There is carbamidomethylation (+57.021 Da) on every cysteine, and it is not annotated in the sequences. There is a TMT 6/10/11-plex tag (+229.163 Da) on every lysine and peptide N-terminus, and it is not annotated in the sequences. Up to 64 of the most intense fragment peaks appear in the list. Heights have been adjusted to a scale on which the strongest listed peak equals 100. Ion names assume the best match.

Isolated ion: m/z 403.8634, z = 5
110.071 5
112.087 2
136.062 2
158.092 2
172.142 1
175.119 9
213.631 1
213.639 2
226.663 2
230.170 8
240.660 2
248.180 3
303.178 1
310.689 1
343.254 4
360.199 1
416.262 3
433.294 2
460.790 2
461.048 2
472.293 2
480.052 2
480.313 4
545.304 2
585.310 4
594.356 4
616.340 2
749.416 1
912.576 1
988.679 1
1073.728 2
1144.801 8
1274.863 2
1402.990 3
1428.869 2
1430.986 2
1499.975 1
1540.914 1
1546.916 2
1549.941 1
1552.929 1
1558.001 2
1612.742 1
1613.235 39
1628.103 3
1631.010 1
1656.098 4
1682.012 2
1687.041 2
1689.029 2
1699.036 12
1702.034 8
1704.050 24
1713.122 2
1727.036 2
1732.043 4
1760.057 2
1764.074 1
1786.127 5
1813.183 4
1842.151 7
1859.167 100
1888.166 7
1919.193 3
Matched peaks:
ion	m/z
y1+ +R	175.119
y2+ +Q	303.178
y3+ +G	360.199
y5+ +PQ	585.310
y8+ +KEK	1428.869
b3+ +KKE	1073.728
b4+ +K	1430.986
b6+ +PQ	1656.098
b7+ +G	1713.122
y1-NH3+	158.092
b8-NH3++	912.576
a4+	1402.990
a6+	1628.103
imm(R-NH3)	112.087
intact tag	230.170
Ranked matches:
1. KKEKPQGQR: 90%
PTMs: only the fixed ones
Formula: C78[13C]16H163N21[15N]4O22
Theoretical neutral mass: 2014.2823 Da
Protein match: Echinoderm microtubule-associated protein-like 4 (EML4, Q9HC35)
Order taken from the database: K2-E3, P5-Q6

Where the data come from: Organism of origin: Homo sapiens. Digestion was done with trypsin. Analysis was carried out on Q Exactive HF-X. Processing: isotope clusters collapsed and converted to charge 1; other peaks left as measured.